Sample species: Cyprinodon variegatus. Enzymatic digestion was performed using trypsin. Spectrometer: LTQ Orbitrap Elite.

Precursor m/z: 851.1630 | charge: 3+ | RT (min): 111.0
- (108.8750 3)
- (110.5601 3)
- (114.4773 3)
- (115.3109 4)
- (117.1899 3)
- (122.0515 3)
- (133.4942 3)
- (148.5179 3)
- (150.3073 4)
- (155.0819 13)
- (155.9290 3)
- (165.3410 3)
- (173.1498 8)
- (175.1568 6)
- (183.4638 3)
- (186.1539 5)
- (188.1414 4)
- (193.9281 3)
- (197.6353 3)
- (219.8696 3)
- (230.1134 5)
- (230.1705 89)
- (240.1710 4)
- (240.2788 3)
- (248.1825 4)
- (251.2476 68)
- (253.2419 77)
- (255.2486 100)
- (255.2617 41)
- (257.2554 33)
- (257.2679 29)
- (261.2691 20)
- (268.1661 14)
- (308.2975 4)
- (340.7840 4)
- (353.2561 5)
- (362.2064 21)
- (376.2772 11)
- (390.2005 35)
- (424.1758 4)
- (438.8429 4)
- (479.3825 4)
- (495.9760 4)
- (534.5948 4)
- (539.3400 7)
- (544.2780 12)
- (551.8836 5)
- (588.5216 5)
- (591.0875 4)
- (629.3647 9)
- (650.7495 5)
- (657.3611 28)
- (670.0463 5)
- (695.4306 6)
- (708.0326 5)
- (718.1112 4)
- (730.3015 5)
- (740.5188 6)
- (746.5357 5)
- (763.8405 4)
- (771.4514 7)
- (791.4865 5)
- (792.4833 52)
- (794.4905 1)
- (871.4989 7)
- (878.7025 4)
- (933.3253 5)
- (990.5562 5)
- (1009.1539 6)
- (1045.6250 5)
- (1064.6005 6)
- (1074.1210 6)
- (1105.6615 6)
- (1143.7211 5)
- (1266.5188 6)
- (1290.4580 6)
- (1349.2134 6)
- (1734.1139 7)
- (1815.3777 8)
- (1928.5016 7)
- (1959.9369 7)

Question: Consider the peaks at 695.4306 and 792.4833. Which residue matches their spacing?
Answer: The distance between the peaks is 97.0527, which fits the residue mass of proline (P), 97.0528.

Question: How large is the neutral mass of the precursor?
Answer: (m/z − 1.00728) × 3 = 2550.467 Da.

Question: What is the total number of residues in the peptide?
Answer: It has 16 residues.

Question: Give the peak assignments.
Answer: 376.2772 [y1], 539.3400 [y2], 695.4306 [y4], 792.4833 [y5], 390.2005 [b1], 544.2780 [b3], 657.3611 [b4], 871.4989 [b6], 362.2064 [a1], 629.3647 [a4], 230.1705 [intact tag]

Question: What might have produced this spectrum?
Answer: (tmt)-C(cam)PGLITQQQFK(tmt)PGVYK(tmt)
How sure: 0.99

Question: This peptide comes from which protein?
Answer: 5-hydroxyisourate hydrolase (A0A3Q2DFW8), residues 73 to 88.

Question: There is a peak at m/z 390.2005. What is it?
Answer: The identity of the m/z 390.2005 peak is b1: the first residue (C), charge 1+.